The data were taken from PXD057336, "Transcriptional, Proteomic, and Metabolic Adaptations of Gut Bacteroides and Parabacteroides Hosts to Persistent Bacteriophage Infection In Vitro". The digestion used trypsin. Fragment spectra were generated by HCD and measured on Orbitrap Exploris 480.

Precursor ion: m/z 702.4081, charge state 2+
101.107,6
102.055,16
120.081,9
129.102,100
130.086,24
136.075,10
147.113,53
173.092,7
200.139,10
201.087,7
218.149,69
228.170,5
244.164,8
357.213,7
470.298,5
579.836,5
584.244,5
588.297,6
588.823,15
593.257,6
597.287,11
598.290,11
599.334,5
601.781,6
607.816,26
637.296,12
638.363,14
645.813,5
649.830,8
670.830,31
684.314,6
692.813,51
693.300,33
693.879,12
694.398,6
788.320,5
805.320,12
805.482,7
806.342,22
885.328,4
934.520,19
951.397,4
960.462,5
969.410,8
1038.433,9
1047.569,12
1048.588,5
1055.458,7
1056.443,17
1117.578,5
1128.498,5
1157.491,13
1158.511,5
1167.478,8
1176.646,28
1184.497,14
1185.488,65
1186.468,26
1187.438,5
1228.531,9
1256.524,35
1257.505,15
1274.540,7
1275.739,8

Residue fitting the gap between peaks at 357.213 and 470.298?
Observed difference: 113.085. Matching residue: leucine or isoleucine (L/I). Residue mass: 113.084.

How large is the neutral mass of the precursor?
Neutral mass = 2 × (m/z − 1.00728) = 1402.802 Da.

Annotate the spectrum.
y1 = 147.11 | y2 = 218.15 | y8 = 805.48 | y9 = 934.52 | y11 = 1176.65 | y11++ = 588.82 | y12++ = 638.36 | b2 = 228.17 | b3 = 357.21 | b4 = 470.30 | b5 = 599.33 | y1-H2O = 129.10 | y1-NH3 = 130.09 | y2-H2O = 200.14 | a1 = 101.11 | immonium E = 102.06

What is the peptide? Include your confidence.
KVEIETSKASIAK (confident, 99%)